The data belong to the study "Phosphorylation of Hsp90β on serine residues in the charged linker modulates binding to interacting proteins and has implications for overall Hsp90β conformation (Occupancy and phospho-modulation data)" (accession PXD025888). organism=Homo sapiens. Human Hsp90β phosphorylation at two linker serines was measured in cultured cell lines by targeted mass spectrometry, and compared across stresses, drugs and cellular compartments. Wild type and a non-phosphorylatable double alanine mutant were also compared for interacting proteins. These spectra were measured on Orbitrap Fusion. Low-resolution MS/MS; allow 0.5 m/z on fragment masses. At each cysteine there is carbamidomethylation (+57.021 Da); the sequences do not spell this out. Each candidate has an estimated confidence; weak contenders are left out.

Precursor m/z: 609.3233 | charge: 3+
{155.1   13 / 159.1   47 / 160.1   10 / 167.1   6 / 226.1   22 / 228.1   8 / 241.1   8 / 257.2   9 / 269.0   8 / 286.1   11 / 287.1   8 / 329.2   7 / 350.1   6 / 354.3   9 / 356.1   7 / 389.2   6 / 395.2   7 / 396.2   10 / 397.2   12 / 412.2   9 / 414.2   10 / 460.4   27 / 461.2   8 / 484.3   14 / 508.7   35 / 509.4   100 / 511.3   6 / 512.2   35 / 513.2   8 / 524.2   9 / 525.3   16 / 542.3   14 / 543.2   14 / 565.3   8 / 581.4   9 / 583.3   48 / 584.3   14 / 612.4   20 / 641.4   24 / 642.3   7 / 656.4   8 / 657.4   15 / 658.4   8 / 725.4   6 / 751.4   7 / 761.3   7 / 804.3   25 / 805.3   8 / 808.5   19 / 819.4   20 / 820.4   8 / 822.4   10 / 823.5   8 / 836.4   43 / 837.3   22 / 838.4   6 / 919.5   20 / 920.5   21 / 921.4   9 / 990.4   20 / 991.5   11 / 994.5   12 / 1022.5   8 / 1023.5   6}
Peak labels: 155.1 y_1 +K[+8.0142]; 286.1 y_2 +M; 414.2 y_3 +Q; 542.3 y_4 +Q; 641.4 y_5 +V; 804.3 y_6 +Y; 990.4 y_7 +W; 512.2 b_4; 1022.5 b_8; 269.0 y_2-NH3; 396.2 y_3-H2O; 397.2 y_3-NH3; 524.2 y_4-H2O; 484.3 a_4; 583.3 a_5; 836.4 b_7 or b_13++; 159.1 immonium W; 513.2 b_4 isotope; 642.3 y_5 isotope; 805.3 y_6 isotope; 991.5 y_7 isotope; 1023.5 b_8 isotope
Assignment: R[+10.0083]PTFVPQWYVQQMK[+8.0142] [very high]
Calculated mass: 1824.9464 Da | Precursor mass error: +0.9 ppm | Cleavages seen: 8 of 13 | Taxon: Homo sapiens | Neutral mass: 1824.948 Da | Order not shown by the fragments: R1-F4, V5-Q7